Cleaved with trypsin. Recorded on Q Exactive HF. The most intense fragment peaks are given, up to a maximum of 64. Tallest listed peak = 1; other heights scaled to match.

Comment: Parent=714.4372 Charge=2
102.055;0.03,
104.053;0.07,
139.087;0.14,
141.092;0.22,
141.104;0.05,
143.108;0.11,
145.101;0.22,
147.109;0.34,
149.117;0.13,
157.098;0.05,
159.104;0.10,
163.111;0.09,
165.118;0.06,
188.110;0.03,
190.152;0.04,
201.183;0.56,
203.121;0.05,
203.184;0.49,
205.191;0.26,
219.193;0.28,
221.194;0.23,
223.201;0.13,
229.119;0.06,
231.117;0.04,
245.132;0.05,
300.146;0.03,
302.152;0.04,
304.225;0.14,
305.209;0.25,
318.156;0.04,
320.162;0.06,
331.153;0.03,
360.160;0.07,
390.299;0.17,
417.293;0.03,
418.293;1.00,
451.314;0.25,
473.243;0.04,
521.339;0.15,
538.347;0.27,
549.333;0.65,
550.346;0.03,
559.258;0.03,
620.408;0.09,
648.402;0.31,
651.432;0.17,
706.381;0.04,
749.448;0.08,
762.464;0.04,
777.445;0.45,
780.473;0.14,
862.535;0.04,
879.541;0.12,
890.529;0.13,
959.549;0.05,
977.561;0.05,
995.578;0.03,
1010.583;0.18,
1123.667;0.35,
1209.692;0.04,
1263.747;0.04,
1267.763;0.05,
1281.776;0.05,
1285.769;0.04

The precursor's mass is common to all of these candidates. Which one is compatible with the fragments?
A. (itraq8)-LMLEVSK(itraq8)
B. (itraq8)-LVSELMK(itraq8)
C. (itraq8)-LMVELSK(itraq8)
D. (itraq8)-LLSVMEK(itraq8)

Choose C, (itraq8)-LMVELSK(itraq8).

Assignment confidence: 0.99
Fragment annotation: 102.06: imm. E | 104.05: imm. M | 203.12: internal MV-CO | 229.12: internal VE | 231.12: internal MV | 305.21: whole tag | 360.16: internal MVE | 390.30: a1 | 418.29: b1 | 451.31: y1 | 473.24: internal MVEL | 521.34: a2 | 538.35: y2 | 549.33: b2 | 620.41: a3 | 648.40: b3 | 651.43: y3 | 749.45: a4 | 762.46: y4-H2O | 777.45: b4 | 780.47: y4 | 862.54: a5 | 879.54: y5 | 890.53: b5 | 959.55: b6-H2O | 977.56: b6 | 1010.58: y6